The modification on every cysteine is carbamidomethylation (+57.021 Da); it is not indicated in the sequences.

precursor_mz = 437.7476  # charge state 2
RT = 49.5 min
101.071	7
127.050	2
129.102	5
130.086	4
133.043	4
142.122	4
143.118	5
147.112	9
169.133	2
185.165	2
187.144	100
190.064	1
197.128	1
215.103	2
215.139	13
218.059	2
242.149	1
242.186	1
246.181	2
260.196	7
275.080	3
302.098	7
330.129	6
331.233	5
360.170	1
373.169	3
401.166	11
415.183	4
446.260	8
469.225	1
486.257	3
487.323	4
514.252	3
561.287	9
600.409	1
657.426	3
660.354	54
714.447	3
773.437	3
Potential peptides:
1) TIVDDALK (0.99)
Elemental formula: C38H67N9O14
Calculated mass: 873.4807 Da
Mass error: -0.1 ppm
Explained intensity: 82%
Bonds covered: 7 of 7
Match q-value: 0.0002
Measured neutral mass: 873.481 Da
Stretches of unproven order: none
Interpreted peaks: 129.102 y1-H2O, 130.086 y1-NH3, 147.112 y1, 187.144 a2, 197.128 b2-H2O, 215.103 internal VD, 215.139 b2, 242.186 y2-H2O, 260.196 y2, 302.098 internal DDA, 330.129 internal VDD, 331.233 y3, 401.166 internal VDDA, 415.183 internal DDAL, 446.260 y4, 561.287 y5, 660.354 y6, 773.437 y7

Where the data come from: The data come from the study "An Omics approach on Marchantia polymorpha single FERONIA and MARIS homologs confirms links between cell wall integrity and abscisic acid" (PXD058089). The sample material stems from Marchantia polymorpha. The sample: run type: fraction series; material: thallus with rhizoids; pooled conditions: Tak-1, Tak-2, Mpfer-1, Mpmri-1; extract: strong cation exchange fractionation; fraction: SCX fraction 5. The enzyme used for digestion was trypsin. Instrument: Q Exactive Plus, HCD.